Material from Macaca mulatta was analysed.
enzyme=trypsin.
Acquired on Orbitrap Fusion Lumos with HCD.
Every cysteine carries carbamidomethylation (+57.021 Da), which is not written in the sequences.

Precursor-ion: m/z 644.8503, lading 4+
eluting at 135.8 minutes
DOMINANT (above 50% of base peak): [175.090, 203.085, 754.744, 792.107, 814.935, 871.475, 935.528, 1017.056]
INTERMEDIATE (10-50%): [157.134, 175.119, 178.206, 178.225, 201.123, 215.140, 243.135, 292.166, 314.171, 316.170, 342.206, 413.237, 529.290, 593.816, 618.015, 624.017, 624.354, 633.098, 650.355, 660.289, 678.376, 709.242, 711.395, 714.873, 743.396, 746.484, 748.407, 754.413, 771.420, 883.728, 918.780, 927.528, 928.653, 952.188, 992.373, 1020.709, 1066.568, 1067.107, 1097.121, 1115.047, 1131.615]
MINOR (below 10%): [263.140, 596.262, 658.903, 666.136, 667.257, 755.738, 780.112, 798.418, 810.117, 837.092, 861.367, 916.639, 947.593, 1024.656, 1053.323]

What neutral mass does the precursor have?
2575.372 Da, where the mass equals 4 times (m/z − 1.00728).

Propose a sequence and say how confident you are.
MALEVYKLSLEIEQLELQRDR
Match probability: 0.99
Other possibilities: none

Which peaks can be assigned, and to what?
175.12 y1
529.29 y8 2+
593.82 y9 2+
650.36 y10 2+
714.87 y11 2+
771.42 y12 2+
814.94 y13 2+
871.48 y14 2+
935.53 y15 2+
624.02 y15 3+
1017.06 y16 2+
678.38 y16 3+
711.40 y17 3+
754.41 y18 3+
792.11 y19 3+
203.09 b2
316.17 b3
798.42 y6-H2O
1131.62 b10-NH3
175.09 a2
201.12 internal LS
215.14 internal LE-CO
243.14 internal LE
263.14 internal VY
292.17 internal YK
314.17 internal ALE
413.24 internal ALEV
624.35 y15 3+ iso1
754.74 y18 3+ iso1

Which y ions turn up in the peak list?
y1, y8, y9, y10, y11, y12, y13, y14, y15, y16, y17, y18 and y19.

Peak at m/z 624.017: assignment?
That's y15 3+ at m/z 624.017, in other words the last 15 residues (KLSLEIEQLELQRDR), charge 3+.

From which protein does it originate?
C4b-binding protein alpha chain (EGK_01711, G7MEQ0), residues 640 to 660 (other genes whose proteins hold it: 1).